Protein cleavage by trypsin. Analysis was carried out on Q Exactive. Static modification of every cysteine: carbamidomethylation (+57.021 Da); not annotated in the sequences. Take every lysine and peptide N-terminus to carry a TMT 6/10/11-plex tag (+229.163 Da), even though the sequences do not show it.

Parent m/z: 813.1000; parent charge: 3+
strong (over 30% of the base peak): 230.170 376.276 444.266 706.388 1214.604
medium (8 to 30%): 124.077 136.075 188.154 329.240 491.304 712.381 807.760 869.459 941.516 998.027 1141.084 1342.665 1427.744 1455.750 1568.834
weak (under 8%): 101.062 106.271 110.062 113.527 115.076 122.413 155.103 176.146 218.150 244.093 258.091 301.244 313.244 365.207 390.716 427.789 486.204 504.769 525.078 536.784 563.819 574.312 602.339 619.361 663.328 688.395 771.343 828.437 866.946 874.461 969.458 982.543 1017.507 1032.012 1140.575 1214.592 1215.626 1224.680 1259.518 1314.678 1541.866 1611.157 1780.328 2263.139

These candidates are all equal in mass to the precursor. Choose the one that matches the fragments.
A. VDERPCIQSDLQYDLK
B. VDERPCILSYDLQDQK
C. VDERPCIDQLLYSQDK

Answer: C (VDERPCIDQLLYSQDK).

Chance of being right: 99%
Peaks accounted for: 376.28 -> y1 | 491.30 -> y2 | 619.36 -> y3 | 706.39 -> y4 | 869.46 -> y5 | 982.54 -> y6 | 329.24 -> b1 | 444.27 -> b2 | 365.21 -> b4++ | 1214.60 -> b8 | 1342.67 -> b9 | 1455.75 -> b10 | 1568.83 -> b11 | 602.34 -> y3-NH3 | 712.38 -> b4-NH3 | 663.33 -> b9-NH3++ | 301.24 -> a1 | 1314.68 -> a9 | 244.09 -> int. DQ | 258.09 -> int. PC | 486.20 -> int. PCID | 136.08 -> immonium Y | 230.17 -> intact tag